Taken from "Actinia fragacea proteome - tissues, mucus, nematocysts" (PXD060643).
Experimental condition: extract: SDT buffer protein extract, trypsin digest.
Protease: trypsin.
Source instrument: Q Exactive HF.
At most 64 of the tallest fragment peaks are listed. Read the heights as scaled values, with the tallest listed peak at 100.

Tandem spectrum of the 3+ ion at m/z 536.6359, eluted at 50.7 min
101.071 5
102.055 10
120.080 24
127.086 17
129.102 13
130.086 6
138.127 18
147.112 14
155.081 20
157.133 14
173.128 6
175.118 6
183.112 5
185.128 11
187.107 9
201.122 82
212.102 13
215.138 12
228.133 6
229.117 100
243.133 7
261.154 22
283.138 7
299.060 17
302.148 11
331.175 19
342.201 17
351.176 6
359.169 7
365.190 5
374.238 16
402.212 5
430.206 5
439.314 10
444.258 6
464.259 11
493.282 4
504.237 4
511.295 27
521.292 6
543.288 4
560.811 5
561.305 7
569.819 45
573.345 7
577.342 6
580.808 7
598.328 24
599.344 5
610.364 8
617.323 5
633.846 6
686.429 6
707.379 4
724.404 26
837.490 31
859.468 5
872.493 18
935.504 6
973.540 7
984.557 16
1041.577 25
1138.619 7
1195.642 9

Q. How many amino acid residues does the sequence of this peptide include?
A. A total of 15 residues.

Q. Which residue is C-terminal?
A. Lysine (K).

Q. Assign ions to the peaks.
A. 229.12 = b2, 201.12 = a2, 569.82 = y10++, 837.49 = y7, 511.30 = y4, 724.40 = y6, 1041.58 = y9, 598.33 = y11++, 120.08 = imm(F), 261.15 = y2, 155.08 = internal GP, 127.09 = internal GP-CO, 342.20 = b3, 984.56 = y8, 374.24 = y3, 157.13 = internal IA-CO, 147.11 = y1, 129.10 = y1-H2O, 212.10 = internal GPG, 215.14 = internal EI-CO, 302.15 = internal PGF, 185.13 = internal IA, 464.26 = internal INVH, 102.06 = imm(E), 1195.64 = y11, 610.36 = y5, 359.17 = internal GPGF, 283.14 = internal AGPG, 243.13 = internal EI, 561.31 = y10-NH3++, 228.13 = internal IN, 351.18 = internal NVH, 633.85 = y12++, 521.29 = y9++, 130.09 = y1-NH3, 365.19 = internal HLN, 707.38 = y6-NH3, 493.28 = y4-H2O

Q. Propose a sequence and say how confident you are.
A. VEIAGPGFINVHLNK
Probability correct: 99%

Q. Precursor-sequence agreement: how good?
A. Calc. m/z 536.6350, error +1.7 ppm.

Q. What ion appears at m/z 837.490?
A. What appears at m/z 837.490 is y7, namely the last 7 residues (INVHLNK), charge 1+.

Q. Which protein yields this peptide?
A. arginine--tRNA ligase (LOC116289578, A0A6P8HB84, Actinia tenebrosa), residues 217 to 231.

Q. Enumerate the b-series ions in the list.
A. b2 and b3.